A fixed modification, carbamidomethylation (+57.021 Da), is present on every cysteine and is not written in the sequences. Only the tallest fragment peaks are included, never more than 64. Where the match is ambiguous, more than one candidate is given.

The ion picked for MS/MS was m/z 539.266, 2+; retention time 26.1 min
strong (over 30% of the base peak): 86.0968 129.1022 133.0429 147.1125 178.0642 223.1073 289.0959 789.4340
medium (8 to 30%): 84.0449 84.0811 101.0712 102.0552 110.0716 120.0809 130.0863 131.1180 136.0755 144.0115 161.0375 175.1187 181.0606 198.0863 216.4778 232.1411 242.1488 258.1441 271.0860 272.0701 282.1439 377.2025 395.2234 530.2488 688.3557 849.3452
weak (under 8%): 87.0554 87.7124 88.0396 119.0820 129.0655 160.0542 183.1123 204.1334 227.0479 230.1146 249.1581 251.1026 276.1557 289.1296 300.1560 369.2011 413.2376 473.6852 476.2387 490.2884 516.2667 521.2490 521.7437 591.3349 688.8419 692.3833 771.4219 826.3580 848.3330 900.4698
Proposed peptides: {"CQPTTITEK": "99%"}
Chemical formula: C44H76N12O17S
Calculated mass: 1076.5172 Da
Explained intensity: 53%
Bond coverage: 7 of 8
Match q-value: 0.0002
Residues whose order the peaks leave open: C1-Q2
Fragment assignments: y1+ = 147.1125, y2+ = 276.1557, y3+ = 377.2025, y4+ = 490.2884, y5+ = 591.3349, y6+ = 692.3833, y7+ = 789.4340, y7++ = 395.2234, b2+ = 289.0959, y1-H2O+ = 129.1022, y1-NH3+ = 130.0863, y2-H2O+ = 258.1441, y7-H2O+ = 771.4219, y8-NH3+ = 900.4698, b2-H2O+ = 271.0860, b2-NH3+ = 272.0701, a1+ = 133.0429, internal PTT-H2O = 282.1439, internal PTT = 300.1560, internal PTTI = 413.2376, immonium E-H2O = 84.0449, immonium K-NH3 = 84.0811, immonium L/I = 86.0968, immonium Q = 101.0712, immonium E = 102.0552

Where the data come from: Proteolysis was carried out with trypsin. Fragmentation was carried out by HCD, with Q Exactive HF-X as the instrument.